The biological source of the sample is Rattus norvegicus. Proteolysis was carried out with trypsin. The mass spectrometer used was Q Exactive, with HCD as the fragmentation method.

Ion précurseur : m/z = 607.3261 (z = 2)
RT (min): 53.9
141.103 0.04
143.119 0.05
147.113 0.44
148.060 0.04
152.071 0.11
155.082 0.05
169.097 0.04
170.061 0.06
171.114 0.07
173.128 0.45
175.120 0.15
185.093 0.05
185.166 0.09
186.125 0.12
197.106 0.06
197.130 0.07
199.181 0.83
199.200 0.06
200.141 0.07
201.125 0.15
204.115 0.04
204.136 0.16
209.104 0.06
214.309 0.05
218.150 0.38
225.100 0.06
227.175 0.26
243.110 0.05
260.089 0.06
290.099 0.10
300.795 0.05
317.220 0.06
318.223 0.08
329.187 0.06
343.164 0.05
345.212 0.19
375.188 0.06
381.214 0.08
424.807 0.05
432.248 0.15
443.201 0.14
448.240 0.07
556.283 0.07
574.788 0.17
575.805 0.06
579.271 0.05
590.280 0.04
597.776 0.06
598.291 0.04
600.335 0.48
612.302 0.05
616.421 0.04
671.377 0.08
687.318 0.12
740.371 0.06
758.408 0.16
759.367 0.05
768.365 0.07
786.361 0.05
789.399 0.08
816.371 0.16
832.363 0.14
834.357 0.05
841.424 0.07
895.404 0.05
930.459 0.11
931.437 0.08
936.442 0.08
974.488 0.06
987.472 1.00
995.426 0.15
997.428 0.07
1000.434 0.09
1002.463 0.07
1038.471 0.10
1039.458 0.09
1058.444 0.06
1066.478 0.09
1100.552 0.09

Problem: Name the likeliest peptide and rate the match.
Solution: {"LLGGDSAPASPTK": 0.99}

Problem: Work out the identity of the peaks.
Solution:
ion	m/z
y1	147.11
a2	199.18
b2	227.18
internal-GDS	260.09
y3	345.21
y4	432.25
y6	600.34
y7	671.38
y8	758.41
y10	930.46
y11	987.47
y12	1100.55

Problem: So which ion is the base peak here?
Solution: The annotation at m/z 987.472 is y11, which stands for the last 11 residues (GGDSAPASPTK), charge 1+.

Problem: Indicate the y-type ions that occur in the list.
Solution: y1, y3, y4, y6, y7, y8, y10, y11 and y12.

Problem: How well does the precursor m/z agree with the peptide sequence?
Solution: Error +2.2 ppm vs. calculated m/z 607.3248.